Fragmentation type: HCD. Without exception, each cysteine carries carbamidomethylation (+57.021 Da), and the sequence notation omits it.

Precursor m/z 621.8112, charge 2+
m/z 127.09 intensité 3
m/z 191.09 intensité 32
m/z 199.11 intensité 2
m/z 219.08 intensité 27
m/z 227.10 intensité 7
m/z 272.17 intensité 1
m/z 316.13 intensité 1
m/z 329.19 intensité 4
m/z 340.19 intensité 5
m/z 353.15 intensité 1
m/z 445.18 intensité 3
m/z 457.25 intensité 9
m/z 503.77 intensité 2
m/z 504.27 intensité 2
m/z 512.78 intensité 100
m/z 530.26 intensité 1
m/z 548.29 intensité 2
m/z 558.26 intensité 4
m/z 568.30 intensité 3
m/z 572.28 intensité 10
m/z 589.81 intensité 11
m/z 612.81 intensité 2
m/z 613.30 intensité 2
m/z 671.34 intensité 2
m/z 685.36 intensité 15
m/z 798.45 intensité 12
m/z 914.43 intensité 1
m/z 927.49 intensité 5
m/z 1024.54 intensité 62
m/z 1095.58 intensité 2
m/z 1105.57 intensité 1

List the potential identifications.
M(ox)APEIIDQGPR (prob. 99%)

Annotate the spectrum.
272.17 y2, 329.19 y3, 457.25 y4, 572.28 y5, 685.36 y6, 798.45 y7, 927.49 y8, 1024.54 y9, 512.78 y9^2+, 1095.58 y10, 548.29 y10^2+, 219.08 b2, 316.13 b3, 445.18 b4, 558.26 b5, 671.34 b6, 914.43 b8, 503.77 y9-H2O^2+, 191.09 a2, 530.26 a5, 589.81 precursor-CH4SO^2+, 612.81 precursor-H2O^2+, 613.30 precursor-NH3^2+, 199.11 PE-CO internal, 227.10 PE internal, 340.19 PEI internal, 568.30 PEIID internal, 504.27 y9-H2O^2+ 13C

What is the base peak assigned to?
The peak at m/z 512.78 is the ion y9^2+, which here means the last 9 residues (PEIIDQGPR), charge 2+.

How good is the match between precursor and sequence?
theoretical_mz=621.8110; error=+0.3 ppm.